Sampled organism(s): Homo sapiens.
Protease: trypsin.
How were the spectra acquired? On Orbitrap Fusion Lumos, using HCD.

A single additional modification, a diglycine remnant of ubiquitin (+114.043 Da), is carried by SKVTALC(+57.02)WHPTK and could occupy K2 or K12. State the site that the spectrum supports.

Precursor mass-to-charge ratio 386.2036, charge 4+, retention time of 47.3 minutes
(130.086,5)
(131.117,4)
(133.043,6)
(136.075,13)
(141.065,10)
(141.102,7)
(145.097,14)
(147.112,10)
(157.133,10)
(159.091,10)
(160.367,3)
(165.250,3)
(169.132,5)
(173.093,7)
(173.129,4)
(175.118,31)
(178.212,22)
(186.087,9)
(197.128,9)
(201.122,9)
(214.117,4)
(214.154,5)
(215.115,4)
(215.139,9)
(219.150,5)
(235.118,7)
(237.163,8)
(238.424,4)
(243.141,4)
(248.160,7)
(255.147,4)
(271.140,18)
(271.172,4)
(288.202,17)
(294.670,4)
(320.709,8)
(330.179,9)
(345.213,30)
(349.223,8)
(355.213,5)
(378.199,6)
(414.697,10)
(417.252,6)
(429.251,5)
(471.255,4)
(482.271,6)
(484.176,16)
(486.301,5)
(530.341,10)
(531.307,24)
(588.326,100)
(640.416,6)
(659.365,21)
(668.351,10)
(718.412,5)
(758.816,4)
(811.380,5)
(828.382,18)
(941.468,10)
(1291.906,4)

What is seen for y3+ at 345.213, y6+ at 828.382 and y7+ at 941.468 fits K2 and does not fit K12. Localized to K2: SK(+114.04)VTALC(+57.02)WHPTK.

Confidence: very high, 99%
Labelled peaks: 147.112 [y1+], 248.160 [y2+], 345.213 [y3+], 482.271 [y4+], 668.351 [y5+], 828.382 [y6+], 414.697 [y6++], 941.468 [y7+], 330.179 [b2+], 429.251 [b3+], 130.086 [y1-NH3+], 484.176 [int C(+57.02)WH], 133.043 [imm C(cam)], 159.091 [imm W]